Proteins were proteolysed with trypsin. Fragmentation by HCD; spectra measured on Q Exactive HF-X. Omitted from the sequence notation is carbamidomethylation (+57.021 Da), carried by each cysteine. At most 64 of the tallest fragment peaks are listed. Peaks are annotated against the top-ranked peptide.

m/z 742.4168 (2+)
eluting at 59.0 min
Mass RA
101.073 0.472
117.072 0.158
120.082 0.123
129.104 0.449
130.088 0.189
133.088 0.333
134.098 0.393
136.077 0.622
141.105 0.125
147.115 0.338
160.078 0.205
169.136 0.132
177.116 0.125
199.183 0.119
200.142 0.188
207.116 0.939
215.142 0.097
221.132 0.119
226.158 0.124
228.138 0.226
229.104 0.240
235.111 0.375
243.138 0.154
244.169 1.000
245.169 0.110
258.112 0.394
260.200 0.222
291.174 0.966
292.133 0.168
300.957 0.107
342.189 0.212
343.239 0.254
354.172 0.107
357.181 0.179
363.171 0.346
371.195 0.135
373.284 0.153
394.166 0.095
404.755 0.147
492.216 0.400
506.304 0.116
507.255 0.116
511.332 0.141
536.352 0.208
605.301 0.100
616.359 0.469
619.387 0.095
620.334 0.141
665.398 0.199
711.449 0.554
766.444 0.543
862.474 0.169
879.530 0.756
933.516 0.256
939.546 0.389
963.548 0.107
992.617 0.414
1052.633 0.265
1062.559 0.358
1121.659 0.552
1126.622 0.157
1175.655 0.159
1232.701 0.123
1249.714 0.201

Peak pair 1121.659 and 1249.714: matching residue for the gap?
Gap: 128.055 | Match: glutamine (Q) | Residue mass: 128.059

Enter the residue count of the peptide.
12 residues long.

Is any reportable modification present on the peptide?
No, nothing to report.

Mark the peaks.
immonium Q 101.073
y1-H2O 129.104
y1-NH3 130.088
immonium Y 136.077
y1 147.115
a2 207.116
internal LT 215.142
b2 235.111
internal EI 243.138
internal QE 258.112
y2 260.200
internal YQ 292.133
b3 363.171
internal QEI 371.195
y3 373.284
internal TEY 394.166
b4 492.216
internal LTEY 507.255
y4 536.352
b5 605.301
y10-H2O²⁺ 616.359
y5 665.398
y6 766.444
y7 879.530
y8 992.617
y9 1121.659
y10-NH3 1232.701
y10 1249.714

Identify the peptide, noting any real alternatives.
AYQEILTEYLLK
Certainty: 0.99
Alternatives: none found

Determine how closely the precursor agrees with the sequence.
The theoretical value, m/z 742.4058, yields a relative error of +14.9 ppm.

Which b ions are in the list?
b2, b3, b4 and b5.

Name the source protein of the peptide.
Inositol monophosphatase (CKN69_11220, A0A7Z8CXJ4, Carnobacterium divergens), residues 247 to 258.

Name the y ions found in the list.
y1, y2, y3, y4, y5, y6, y7, y8, y9 and y10.